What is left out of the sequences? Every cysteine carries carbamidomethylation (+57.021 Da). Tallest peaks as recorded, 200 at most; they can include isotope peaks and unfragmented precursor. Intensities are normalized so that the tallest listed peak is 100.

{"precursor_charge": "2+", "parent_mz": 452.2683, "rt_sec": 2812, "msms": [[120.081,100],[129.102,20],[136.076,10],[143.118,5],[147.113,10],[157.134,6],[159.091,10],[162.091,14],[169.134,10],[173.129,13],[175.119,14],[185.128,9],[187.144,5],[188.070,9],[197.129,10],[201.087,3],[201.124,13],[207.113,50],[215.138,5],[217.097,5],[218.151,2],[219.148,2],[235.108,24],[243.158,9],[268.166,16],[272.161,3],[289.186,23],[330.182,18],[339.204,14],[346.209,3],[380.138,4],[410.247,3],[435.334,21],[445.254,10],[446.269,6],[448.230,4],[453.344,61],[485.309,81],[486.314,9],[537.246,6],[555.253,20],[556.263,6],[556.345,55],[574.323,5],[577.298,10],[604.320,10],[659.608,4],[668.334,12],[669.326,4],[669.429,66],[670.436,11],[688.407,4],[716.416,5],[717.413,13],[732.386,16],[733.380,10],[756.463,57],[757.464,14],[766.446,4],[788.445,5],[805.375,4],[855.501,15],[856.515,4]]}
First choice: FSLAPVAAK
Confidence: firm
Calculated monoisotopic mass: 902.5226 Da
Intensity explained: 64%
Bonds covered: 7 of 8
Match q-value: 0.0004
Precursor neutral mass: 902.522 Da
Annotated peaks: 120.081 -> imm F, 485.309 -> y(5), 669.429 -> y(7), 756.463 -> y(8), 556.345 -> y(6), 207.113 -> a(2), 235.108 -> b(2), 289.186 -> y(3), 129.102 -> y(1)-H2O, 330.182 -> b(3)-H2O, 268.166 -> int(APV), 757.464 -> y(8) isotope, 339.204 -> int(APVA), 201.124 -> y(2)-NH3, 670.436 -> y(7) isotope, 197.129 -> int(PV), 147.113 -> y(1), 169.134 -> int(PV-CO), 243.158 -> y(5)++, 185.128 -> int(LA), 486.314 -> y(5) isotope, 157.134 -> int(LA-CO), 217.097 -> b(2)-H2O, 272.161 -> y(3)-NH3, 218.151 -> y(2)

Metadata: Protease used: trypsin. Instrument: Q Exactive, HCD.